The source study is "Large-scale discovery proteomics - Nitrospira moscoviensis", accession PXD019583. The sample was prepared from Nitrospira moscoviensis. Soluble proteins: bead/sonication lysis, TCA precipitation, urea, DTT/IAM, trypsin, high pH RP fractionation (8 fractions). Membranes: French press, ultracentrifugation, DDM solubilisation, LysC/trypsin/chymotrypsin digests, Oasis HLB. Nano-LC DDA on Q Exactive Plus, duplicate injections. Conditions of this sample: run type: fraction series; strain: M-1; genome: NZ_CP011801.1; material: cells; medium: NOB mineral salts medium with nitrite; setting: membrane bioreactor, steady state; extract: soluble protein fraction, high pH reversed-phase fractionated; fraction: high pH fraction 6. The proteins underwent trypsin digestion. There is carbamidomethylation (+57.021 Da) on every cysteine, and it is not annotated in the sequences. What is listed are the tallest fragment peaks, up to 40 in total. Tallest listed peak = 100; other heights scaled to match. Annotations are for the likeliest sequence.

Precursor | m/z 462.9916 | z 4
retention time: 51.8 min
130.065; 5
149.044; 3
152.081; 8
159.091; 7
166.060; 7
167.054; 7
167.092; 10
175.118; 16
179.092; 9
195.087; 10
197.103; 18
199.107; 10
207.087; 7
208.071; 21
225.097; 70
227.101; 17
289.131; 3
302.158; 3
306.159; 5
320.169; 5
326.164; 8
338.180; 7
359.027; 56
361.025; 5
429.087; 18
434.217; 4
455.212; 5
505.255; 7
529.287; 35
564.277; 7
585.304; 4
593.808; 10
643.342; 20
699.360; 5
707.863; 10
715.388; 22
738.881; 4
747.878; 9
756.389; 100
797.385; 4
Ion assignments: y1 +R = 175.118, y2 +M = 306.159, y3 +Q = 434.217, y4 +A = 505.255, y6 +PI = 715.388, y8++ +WR = 529.287, y9++ +E = 593.808, y10++ +V = 643.342, y11++ +E = 707.863, y12++ +P = 756.389, b3 +ISH = 338.180, b5 +PE = 564.277, y2-NH3 = 289.131, y12-NH3++ = 747.878, b3-H2O = 320.169, b12-H2O++ = 699.360, internal SH-CO = 197.103, internal PE-CO = 199.107, internal SH-H2O = 207.087, internal SH = 225.097, internal PE = 227.101, internal PEVE = 455.212, internal PEVEWR = 797.385, imm W = 159.091
Peptide: ISHPEVEWRPIAQMR [0.99]
PTMs: none; Formula: C82H129N25O22S; Precursor mass error: -5.0 ppm; Bond coverage: 10 of 14; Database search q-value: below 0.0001; Protein: Nucleotidyltransferase (NITMOv2_3209, A0A0K2GF74); Protein positions: 61-75; Protein's organism: Nitrospira moscoviensis; Precursor neutral mass: 1847.937 Da; Residues the ladder does not order: I1-H3, W8-R9, P10-I11